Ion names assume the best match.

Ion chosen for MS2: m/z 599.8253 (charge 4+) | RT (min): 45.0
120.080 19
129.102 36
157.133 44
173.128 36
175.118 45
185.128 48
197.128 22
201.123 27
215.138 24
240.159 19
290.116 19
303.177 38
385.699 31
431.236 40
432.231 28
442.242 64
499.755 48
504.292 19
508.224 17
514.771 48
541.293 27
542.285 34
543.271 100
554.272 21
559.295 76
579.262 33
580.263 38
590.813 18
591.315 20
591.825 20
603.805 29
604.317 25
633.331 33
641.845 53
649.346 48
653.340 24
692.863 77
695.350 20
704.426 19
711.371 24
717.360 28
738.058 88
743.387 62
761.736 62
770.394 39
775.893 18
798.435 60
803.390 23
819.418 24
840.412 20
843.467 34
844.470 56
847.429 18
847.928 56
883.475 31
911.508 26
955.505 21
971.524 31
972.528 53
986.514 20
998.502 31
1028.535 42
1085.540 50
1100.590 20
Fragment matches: 157.133 a2, 173.128 int LS-CO, 175.118 y1, 185.128 b2, 197.128 int IT-H2O, 201.123 int LS, 215.138 int IT, 385.699 y6²⁺, 442.242 y7²⁺, 499.755 y8²⁺, 504.292 y4, 541.293 b5, 543.271 y9²⁺, 590.813 y10-H2O²⁺, 591.315 y10-H2O²⁺ 13C, 633.331 y5, 649.346 y11²⁺, 692.863 y12²⁺, 738.058 y19³⁺, 743.387 y13²⁺, 761.736 y20³⁺, 770.394 y6, 798.435 b7, 883.475 y7, 998.502 y8, 1085.540 y9
Ranking:
- IALQDKEITSVLSN(+0.98)LHESNKR (confidence 99%)
Mods: deamidation on N14
Formula: C102H174N30O36
Monoisotopic mass: 2395.2707 Da
Explained intensity: 50%
Organism: Saccharomyces cerevisiae
Observed mass: 2395.272 Da
Order taken from the database: L3-D5, K6-E7, V11-L12, S18-K20

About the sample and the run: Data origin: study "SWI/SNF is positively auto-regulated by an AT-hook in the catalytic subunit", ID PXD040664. The sample originates from Saccharomyces cerevisiae. Sample details: material: purified SWI/SNF complex bound to nucleosomes; treatment: BS3 crosslinking; dose: 115 uM BS3; time: 2 h crosslinking. Protease used: trypsin. Spectra from LTQ Orbitrap Elite, fragmentation method HCD.